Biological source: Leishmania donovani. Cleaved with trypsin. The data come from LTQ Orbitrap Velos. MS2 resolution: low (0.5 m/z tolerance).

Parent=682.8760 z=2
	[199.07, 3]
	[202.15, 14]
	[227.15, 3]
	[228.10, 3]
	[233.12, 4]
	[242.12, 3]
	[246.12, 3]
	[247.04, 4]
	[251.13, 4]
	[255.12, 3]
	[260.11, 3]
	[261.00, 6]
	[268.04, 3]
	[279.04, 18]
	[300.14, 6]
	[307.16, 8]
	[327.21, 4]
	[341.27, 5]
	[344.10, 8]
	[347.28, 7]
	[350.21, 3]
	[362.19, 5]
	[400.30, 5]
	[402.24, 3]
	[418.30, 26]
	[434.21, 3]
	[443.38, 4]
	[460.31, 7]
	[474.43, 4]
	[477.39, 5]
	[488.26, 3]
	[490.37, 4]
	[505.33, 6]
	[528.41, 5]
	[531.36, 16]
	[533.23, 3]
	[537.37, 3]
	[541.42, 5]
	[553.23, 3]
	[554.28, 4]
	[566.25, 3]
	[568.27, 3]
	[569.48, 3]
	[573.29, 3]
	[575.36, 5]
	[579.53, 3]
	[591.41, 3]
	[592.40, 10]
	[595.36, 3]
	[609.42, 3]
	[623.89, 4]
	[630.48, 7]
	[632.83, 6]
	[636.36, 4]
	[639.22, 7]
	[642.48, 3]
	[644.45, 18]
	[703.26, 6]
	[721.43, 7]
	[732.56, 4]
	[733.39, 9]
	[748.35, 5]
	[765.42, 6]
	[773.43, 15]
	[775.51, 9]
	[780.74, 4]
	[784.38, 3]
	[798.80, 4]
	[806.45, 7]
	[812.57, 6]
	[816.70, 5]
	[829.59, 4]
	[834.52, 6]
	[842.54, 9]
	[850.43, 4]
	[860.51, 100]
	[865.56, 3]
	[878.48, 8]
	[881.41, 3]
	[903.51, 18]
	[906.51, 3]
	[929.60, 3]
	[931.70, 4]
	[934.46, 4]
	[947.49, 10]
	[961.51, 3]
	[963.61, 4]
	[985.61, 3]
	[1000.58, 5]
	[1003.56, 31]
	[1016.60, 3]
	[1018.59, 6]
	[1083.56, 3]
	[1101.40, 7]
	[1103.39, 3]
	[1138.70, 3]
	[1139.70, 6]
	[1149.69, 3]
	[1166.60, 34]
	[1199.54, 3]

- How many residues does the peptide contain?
  A total of 12 residues.

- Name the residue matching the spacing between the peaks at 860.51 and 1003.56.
  The difference is 143.05, which corresponds to glutamate (E) with methylation, residue mass 143.06.

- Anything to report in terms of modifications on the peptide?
  Yes. To report: methylation on E4.

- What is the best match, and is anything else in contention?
  TPYE[Methyl]SELIATVK
Conf.: high, 90%
Competing matches: -

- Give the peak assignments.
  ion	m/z
b2	199.07
y2	246.12
b3-H2O	344.10
y3	347.28
b3	362.19
y4-H2O	400.30
y4	418.30
b4	505.33
y5	531.36
b5	592.40
y6	644.45
b6-H2O	703.26
y7	773.43
y8-H2O	842.54
y8	860.51
b8	947.49
y9-H2O	985.61
b9-H2O	1000.58
y9	1003.56
b9	1018.59
y10	1166.60

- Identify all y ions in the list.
  y2, y3, y4, y5, y6, y7, y8, y9 and y10.